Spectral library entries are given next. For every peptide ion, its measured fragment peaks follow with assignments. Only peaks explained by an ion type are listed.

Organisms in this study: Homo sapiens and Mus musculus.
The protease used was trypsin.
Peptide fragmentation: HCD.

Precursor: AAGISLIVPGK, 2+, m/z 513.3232
115.0865=26.17 <a2+>
127.0867=2.22 <int. PG-CO>
129.1021=7.90 <y1-H2O+>
130.0862=3.96 <y1-NH3+>
143.0814=21.86 <b2+>
143.1178=25.00 <int. GI-CO>
147.1127=10.35 <y1+>
155.0812=5.18 <int. PG>
171.1127=4.16 <int. GI>
173.1279=3.88 <int. IS-CO>
185.1640=2.67 <int. IV-CO>
186.1241=2.10 <y2-H2O+>
187.1078=1.84 <y2-NH3+>
200.1029=26.42 <b3+>
201.1237=7.22 <int. IS>
204.1340=9.18 <y2+>
213.1601=1.77 <int. IV>
227.1752=1.61 <int. LI>
240.1348=1.61 <int. GIS-H2O>
258.1448=3.16 <int. GIS>
283.1764=3.51 <y3-H2O+>
285.1920=19.02 <a4+>
301.1868=100.00 <y3+>
313.1870=3.84 <b4+>
314.2077=14.75 <int. ISL>
371.2284=3.78 <int. GISL>
413.2775=3.64 <int. SLIV>
495.2932=3.00 <b6-H2O+>
626.4222=5.48 <y6+>
713.4550=35.18 <y7+>
883.5605=13.00 <y9+>
ID confidence: firm

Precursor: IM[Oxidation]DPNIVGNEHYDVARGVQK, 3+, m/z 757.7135
110.0707=9.68 <immonium H>
129.1022=14.54 <y1-H2O+>
147.1131=9.29 <y1+>
197.1273=10.08 <b2-CH4SO+>
261.1263=13.38 <b2+>
301.1137=7.56 <int. GNE>
376.1524=20.81 <b3+>
632.6620=7.82 <y17+++>
736.8674=24.47 <y13++>
786.3989=39.12 <y14++>
842.9383=9.84 <y15++>
872.4969=9.45 <y8+>
899.9668=8.16 <y16++>
939.9864=13.53 <y17-NH3++>
948.4970=100.00 <y17++>
997.4907=14.52 <y18-NH3++>
1006.0018=69.76 <y18++>
1035.5579=12.60 <y9+>
1079.5400=16.17 <y19++>
1172.6123=8.42 <y10+>
1472.7140=16.85 <y13+>
1571.7993=9.66 <y14+>
ID confidence: firm

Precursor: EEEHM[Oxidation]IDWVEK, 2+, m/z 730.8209
110.0715=45.03 <immonium H>
129.1022=74.65 <y1-H2O+>
130.0860=44.51 <y1-NH3+>
147.1129=74.17 <y1+>
159.0915=23.23 <immonium W>
231.0979=11.26 <a2+>
258.1452=68.05 <y2-H2O+>
276.1555=57.22 <y2+>
375.2197=12.59 <y3+>
505.2563=34.97 <y8-CH4SO++>
507.1846=11.30 <b4-H2O+>
537.2570=24.32 <y8++>
561.3033=45.50 <y4+>
569.7788=11.18 <y9-CH4SO++>
592.7757=16.86 <y9-H2O++>
601.7834=15.17 <y9++>
654.2198=13.56 <b5-H2O+>
676.3298=18.86 <y5+>
698.8235=89.17 <parent-CH4SO++>
721.8203=100.00 <parent-H2O++>
789.4109=17.56 <y6+>
836.3370=16.66 <b7-CH4SO+>
872.4492=34.30 <y7-CH4SO+>
882.3328=28.80 <b7-H2O+>
900.3361=31.82 <b7+>
936.4411=19.51 <y7+>
1086.4116=29.05 <b8+>
1185.4855=17.69 <b9+>
ID confidence: firm

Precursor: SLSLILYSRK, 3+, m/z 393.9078
112.0869=1.81 <immonium R-NH3>
129.1018=16.56 <y1-H2O+>
130.0859=13.94 <y1-NH3+>
136.0755=21.50 <immonium Y>
147.1125=18.97 <y1+>
173.1282=100.00 <a2+>
183.1149=1.64 <b2-H2O+>
199.1809=7.98 <int. LI-CO>
201.1232=29.86 <b2+>
227.1761=3.49 <int. LI>
277.1575=2.21 <y4++>
288.1564=2.17 <b3+>
296.1989=1.63 <int. LSL-H2O>
314.2069=5.44 <int. LSL>
333.7015=1.69 <y5++>
383.2292=1.88 <b4-H2O+>
390.2437=15.81 <y3+>
490.2986=5.91 <y8++>
553.3087=28.34 <y4+>
666.3931=35.45 <y5+>
779.4759=20.51 <y6+>
979.5994=1.71 <y8+>
ID confidence: firm